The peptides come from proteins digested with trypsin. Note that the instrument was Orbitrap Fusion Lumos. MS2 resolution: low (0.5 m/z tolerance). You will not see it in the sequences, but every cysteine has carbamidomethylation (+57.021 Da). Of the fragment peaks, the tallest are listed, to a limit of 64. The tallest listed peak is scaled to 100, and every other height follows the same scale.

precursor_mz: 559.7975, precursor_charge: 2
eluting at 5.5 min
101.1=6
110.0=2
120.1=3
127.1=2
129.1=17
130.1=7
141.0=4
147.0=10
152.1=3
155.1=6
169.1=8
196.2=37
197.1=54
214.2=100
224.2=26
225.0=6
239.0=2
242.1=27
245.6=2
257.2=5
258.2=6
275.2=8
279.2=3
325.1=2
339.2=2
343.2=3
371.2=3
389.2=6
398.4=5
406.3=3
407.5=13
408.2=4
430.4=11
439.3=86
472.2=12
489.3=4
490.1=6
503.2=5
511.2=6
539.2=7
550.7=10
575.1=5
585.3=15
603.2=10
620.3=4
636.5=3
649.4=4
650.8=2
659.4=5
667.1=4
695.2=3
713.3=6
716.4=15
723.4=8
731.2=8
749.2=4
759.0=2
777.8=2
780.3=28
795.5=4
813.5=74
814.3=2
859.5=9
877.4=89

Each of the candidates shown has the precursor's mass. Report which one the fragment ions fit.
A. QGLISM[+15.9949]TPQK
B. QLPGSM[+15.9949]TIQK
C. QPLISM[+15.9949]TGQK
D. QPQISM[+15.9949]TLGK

Answer B: QLPGSM[+15.9949]TIQK.

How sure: 99%
Assignments: y1 147.0; y2 275.2; y4 489.3; y6 723.4; y7 780.3; y8 877.4; y8²⁺ 439.3; b2 242.1; b3 339.2; b7 731.2; y1-H2O 129.1; y2-H2O 257.2; y2-NH3 258.2; y3-NH3 371.2; y4-NH3 472.2; y8-H2O 859.5; y8-H2O²⁺ 430.4; b2-H2O 224.2; b7-H2O 713.3; a2 214.2; precursor-H2O²⁺ 550.7